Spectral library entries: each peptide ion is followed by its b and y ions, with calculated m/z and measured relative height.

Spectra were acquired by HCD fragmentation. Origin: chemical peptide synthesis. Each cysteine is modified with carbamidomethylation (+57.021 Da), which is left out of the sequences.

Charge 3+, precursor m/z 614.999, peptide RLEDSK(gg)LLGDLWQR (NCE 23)
{175.12, 80} y1
{303.18, 30} y2
{399.24, 30} b3
{422.22, 40} b6++
{444.24, 90} y7++
{478.76, 380} b7++
{489.26, 160} y3
{500.78, 60} y8++
{514.26, 100} b4
{535.30, 679} b8++
{563.81, 90} b9++
{601.29, 70} b5
{602.34, 100} y4
{621.33, 160} b10++
{665.37, 60} y10++
{677.87, 130} b11++
{717.37, 170} y5
{774.39, 999} y6
{834.94, 50} b13++
{843.43, 120} b6
{887.47, 589} y7
{956.52, 170} b7
{1000.56, 170} y8

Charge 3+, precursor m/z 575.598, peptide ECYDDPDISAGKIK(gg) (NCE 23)
{131.08, 30} y1++
{261.16, 80} y1
{290.08, 70} b2
{315.70, 60} y5++
{359.22, 170} y6++
{374.24, 60} y2
{415.76, 70} y7++
{453.14, 20} b3
{502.33, 50} y3
{521.80, 150} y9++
{559.36, 589} y4
{568.17, 20} b4
{579.31, 60} y10++
{630.39, 460} y5
{636.83, 70} y11++
{683.20, 220} b5
{717.43, 999} y6
{780.25, 10} b6
{830.51, 60} y7
{895.28, 739} b7
{945.54, 20} y8
{1008.36, 120} b8
{1042.59, 20} y9
{1095.39, 20} b9

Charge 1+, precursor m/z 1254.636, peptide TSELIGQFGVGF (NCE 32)
{166.09, 30} y1
{189.09, 110} b2
{223.11, 140} y2
{318.13, 809} b3
{322.18, 60} y3
{379.20, 50} y4
{431.21, 999} b4
{526.27, 290} y5
{544.30, 270} b5
{601.32, 80} b6
{654.32, 20} y6
{729.38, 70} b7
{876.45, 70} b8
{933.47, 40} b9
{1032.54, 20} b10

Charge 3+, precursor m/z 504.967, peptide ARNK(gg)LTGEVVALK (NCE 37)
{147.11, 809} y1
{228.15, 130} b2
{260.20, 599} y2
{292.67, 290} b4++
{331.23, 869} y3
{342.19, 320} b3
{349.21, 80} b5++
{358.22, 40} y7++
{399.73, 120} b6++
{428.24, 170} b7++
{430.30, 629} y4
{492.76, 90} b8++
{529.37, 420} y5
{584.33, 709} b4
{658.41, 240} y6
{697.41, 330} b5
{715.43, 999} y7
{798.46, 130} b6
{816.48, 729} y8
{929.57, 60} y9
{984.52, 160} b8

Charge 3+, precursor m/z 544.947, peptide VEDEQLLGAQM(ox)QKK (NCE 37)
{147.11, 120} y1
{229.12, 340} b2
{275.21, 110} y2
{344.15, 90} b3
{375.20, 20} y6++
{403.27, 90} y3
{403.71, 120} y7++
{460.26, 100} y8++
{473.19, 40} b4
{516.80, 50} y9++
{550.30, 130} y4
{580.83, 20} y10++
{601.25, 90} b5
{645.35, 30} y11++
{678.36, 120} y5
{702.86, 60} y12++
{714.33, 50} b6
{749.40, 140} y6
{767.38, 50} y13++
{806.42, 999} y7
{919.50, 480} y8
{1032.59, 170} y9
{1160.65, 20} y10

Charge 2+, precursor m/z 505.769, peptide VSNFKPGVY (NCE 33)
{182.08, 729} y1
{187.11, 390} b2
{281.15, 80} y2
{301.15, 90} b3
{338.17, 20} y3
{435.22, 999} y4
{448.22, 50} b4
{563.32, 430} y5
{710.39, 240} y6
{730.39, 210} b7
{824.43, 340} y7
{829.46, 80} b8
{911.46, 529} y8

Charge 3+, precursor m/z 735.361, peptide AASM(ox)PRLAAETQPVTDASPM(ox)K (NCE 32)
{143.08, 119} b2
{147.11, 119} y1
{230.11, 271} b3
{294.15, 51} y2
{372.20, 34} b7++
{377.15, 68} b4
{391.20, 559} y3
{407.72, 51} b8++
{443.23, 68} b9++
{478.23, 220} y4
{481.24, 372} y9++
{507.76, 102} b10++
{549.27, 322} y5
{558.28, 119} b11++
{622.31, 85} b12++
{630.30, 51} b6
{664.30, 152} y6
{670.84, 34} b13++
{743.39, 102} b7
{765.34, 542} y7
{814.42, 169} b8
{864.41, 152} y8
{885.46, 220} b9
{914.47, 135} y17++
{961.47, 999} y9
{1014.50, 440} b10
{1089.52, 34} y10
{1115.55, 186} b11
{1243.61, 322} b12

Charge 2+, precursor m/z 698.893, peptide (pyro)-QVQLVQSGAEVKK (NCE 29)
{147.11, 60} y1
{211.11, 50} b2
{275.21, 90} y2
{339.17, 999} b3
{374.28, 60} y3
{423.74, 20} y8++
{452.25, 519} b4
{473.27, 30} y9++
{503.32, 20} y4
{529.81, 50} y10++
{551.32, 160} b5
{574.36, 20} y5
{593.84, 40} y11++
{631.38, 90} y6
{718.41, 220} y7
{766.41, 20} b7
{846.47, 300} y8
{945.54, 210} y9
{1058.62, 60} y10